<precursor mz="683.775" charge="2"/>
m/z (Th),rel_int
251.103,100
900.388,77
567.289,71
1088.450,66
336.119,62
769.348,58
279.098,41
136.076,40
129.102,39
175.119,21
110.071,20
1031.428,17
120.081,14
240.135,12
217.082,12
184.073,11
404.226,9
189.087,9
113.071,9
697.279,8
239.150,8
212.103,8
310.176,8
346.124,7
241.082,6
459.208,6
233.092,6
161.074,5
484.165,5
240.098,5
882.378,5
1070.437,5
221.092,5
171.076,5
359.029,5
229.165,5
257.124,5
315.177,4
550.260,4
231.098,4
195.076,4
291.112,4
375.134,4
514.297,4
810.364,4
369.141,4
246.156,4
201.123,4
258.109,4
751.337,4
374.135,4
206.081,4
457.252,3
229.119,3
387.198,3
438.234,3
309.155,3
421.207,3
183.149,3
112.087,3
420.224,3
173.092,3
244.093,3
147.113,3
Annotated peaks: 175.119: y1 +R; 246.156: y2 +A; 404.226: y4 +GT; 567.289: y5 +Y; 769.348: y7 +SD; 900.388: y8 +M; 1031.428: y9 +M; 1088.450: y10 +G; 279.098: b2 +DY; 336.119: b3 +G; 387.198: y4-NH3; 550.260: y5-NH3; 751.337: y7-H2O; 882.378: y8-H2O; 1070.437: y10-H2O; 251.103: a2; 173.092: TA internal; 221.092: YG internal; 112.087: R-NH3 immonium; 136.076: Y immonium
Best hit: DYGMMSDYGTAR, 0.99
Modifications: none
Theoretical neutral mass: 1365.5329 Da
Intensity explained: 67%
Backbone bonds with an ion: 8 of 11
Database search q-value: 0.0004
Observed mass: 1365.535 Da
Stretches of unproven order: D1-Y2, S6-D7, G9-T10

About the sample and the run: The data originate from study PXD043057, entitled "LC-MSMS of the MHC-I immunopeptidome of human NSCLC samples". Source species: Homo sapiens. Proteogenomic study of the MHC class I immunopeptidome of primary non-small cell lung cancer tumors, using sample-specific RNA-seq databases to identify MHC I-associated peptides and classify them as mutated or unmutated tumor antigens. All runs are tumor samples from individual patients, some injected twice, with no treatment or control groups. The sample: material: lung tumor tissue; clinical group: non-small cell lung carcinoma; extract: MHC class I immunoprecipitation (W6/32), eluted peptides. Protease treatment was omitted before the peptides were measured. Data were collected on orbitrap.